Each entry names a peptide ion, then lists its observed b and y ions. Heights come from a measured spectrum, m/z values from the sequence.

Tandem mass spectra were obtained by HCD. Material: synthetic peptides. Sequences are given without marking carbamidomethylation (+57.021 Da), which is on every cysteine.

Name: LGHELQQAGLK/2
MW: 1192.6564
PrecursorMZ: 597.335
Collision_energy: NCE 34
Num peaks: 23
147.113 652 y1
171.113 78 b2
260.197 120 y2
308.172 504 b3
317.218 238 y3
388.255 238 y4
403.711 26 b7 2+
437.214 258 b4
439.230 27 b8 2+
512.283 999 y9 2+
516.314 109 y5
540.793 461 y10 2+
550.298 102 b5
644.373 192 y6
678.357 127 b6
757.457 616 y7
806.416 59 b7
877.453 124 b8
886.499 876 y8
934.474 198 b9
1023.558 61 y9
1047.558 42 b10
1080.580 58 y10

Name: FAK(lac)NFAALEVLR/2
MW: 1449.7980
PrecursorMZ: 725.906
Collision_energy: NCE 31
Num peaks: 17
175.119 543 y1
219.113 428 b2
288.203 291 y2
376.192 246 b6 2+
387.271 134 y3
419.229 755 b3
516.314 143 y4
533.272 112 b4
629.398 275 y5
680.340 316 b5
700.435 611 y6
771.472 760 y7
918.541 610 y8
1032.584 999 y9
1232.700 186 y10
1276.694 14 b11
1303.737 28 y11

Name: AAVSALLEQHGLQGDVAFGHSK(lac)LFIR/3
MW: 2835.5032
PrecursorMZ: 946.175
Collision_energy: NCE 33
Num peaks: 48
143.081 323 b2
175.119 406 y1
242.150 264 b3
288.203 91 y2
329.182 254 b4
400.219 306 b5
435.271 135 y3
486.785 321 y7 2+
513.303 382 b6
515.296 182 y8 2+
548.355 169 y4
588.830 270 y9 2+
624.348 133 y10 2+
626.387 142 b7
673.883 206 y11 2+
731.396 62 y12 2+
745.884 99 b15 2+
748.472 232 y5
755.430 63 b8
759.907 120 y13 2+
823.936 85 y14 2+
835.504 755 y6
908.989 347 y16 2+
972.562 396 y7
977.518 756 y17 2+
1020.547 122 b10
1029.584 999 y8
1041.548 143 y18 2+
1077.569 192 b11
1106.069 350 y19 2+
1145.085 53 b22 2+
1162.611 688 y20 2+
1176.652 710 y9
1190.653 143 b12
1219.153 314 y21 2+
1247.690 669 y10
1254.672 229 y22 2+
1298.188 467 y23 2+
1318.711 122 b13
1346.758 280 y11
1347.722 327 y24 2+
1461.785 123 y12
1490.760 143 b15
1518.806 442 y13
1646.865 197 y14
1660.865 71 b17
1759.949 96 y15
1816.970 216 y16

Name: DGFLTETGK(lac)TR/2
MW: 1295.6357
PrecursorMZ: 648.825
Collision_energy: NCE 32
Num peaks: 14
173.056 117 b2
175.119 281 y1
276.167 65 y2
320.124 658 b3
382.201 7 y6 2+
433.208 58 b4
476.283 35 y3
533.304 309 y4
534.256 33 b5
634.352 435 y5
763.394 479 y6
864.442 999 y7
977.526 374 y8
1124.595 3 y9

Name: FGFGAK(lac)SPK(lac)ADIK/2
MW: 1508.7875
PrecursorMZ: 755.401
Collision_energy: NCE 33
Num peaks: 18
147.113 312 y1
205.097 388 b2
260.197 298 y2
352.166 59 b3
372.219 25 y6 2+
375.224 88 y3
409.187 70 b4
446.261 177 y4
480.224 49 b5
646.377 50 y5
680.340 61 b6
743.430 965 y6
830.462 999 y7
1030.578 425 y8
1064.541 36 b9
1101.615 173 y9
1158.636 431 y10
1362.726 56 y12

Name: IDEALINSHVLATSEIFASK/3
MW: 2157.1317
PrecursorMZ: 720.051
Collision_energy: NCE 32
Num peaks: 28
147.113 384 y1
229.118 999 b2
234.145 316 y2
305.182 139 y3
358.161 361 b3
429.198 450 b4
452.250 423 y4
497.254 93 b9 2+
542.282 84 b5
546.788 47 b10 2+
565.334 128 y5
694.377 81 y6
752.394 95 y14 2+
769.409 11 b7
781.409 172 y7
808.936 319 y15 2+
865.478 151 y16 2+
882.457 317 y8
900.996 118 y17 2+
953.494 294 y9
965.518 252 y18 2+
1023.031 175 y19 2+
1066.578 450 y10
1165.646 68 y11
1276.690 40 b12
1302.705 78 y12
1503.780 27 y14
1593.812 9 b15

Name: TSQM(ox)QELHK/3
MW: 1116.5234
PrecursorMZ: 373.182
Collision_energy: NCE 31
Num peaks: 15
147.113 770 y1
189.087 424 b2
199.132 135 y3 2+
284.172 833 y2
327.682 103 y5 2+
397.256 114 y3
401.200 192 y6 2+
465.229 202 y7 2+
486.216 30 b8 2+
508.745 999 y8 2+
526.298 221 y4
592.240 26 b5
654.357 106 y5
721.282 76 b6
801.392 307 y6

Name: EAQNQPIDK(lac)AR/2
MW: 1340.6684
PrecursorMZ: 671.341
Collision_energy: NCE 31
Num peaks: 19
175.119 314 y1
201.087 47 b2
246.156 83 y2
329.146 108 b3
386.222 74 y6 2+
443.188 59 b4
446.272 178 y3
507.272 50 y8 2+
548.767 13 b9 2+
561.299 142 y4
571.247 78 b5
606.820 2 y10 2+
674.383 39 y5
771.436 999 y6
781.384 8 b7
899.495 119 y7
1013.537 353 y8
1096.527 1 b9
1141.596 18 y9

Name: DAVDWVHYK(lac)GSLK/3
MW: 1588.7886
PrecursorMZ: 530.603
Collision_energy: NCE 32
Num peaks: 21
147.113 530 y1
187.071 999 b2
260.197 112 y2
286.140 270 b3
347.229 244 y3
404.250 118 y4
452.748 291 y7 2+
502.282 250 y8 2+
587.246 26 b5
595.322 372 y9 2+
604.366 207 y5
652.835 989 y10 2+
686.314 10 b6
702.370 481 y11 2+
737.888 18 y12 2+
767.430 322 y6
823.373 5 b7
904.489 413 y7
1003.557 171 y8
1189.636 26 y9
1304.663 8 y10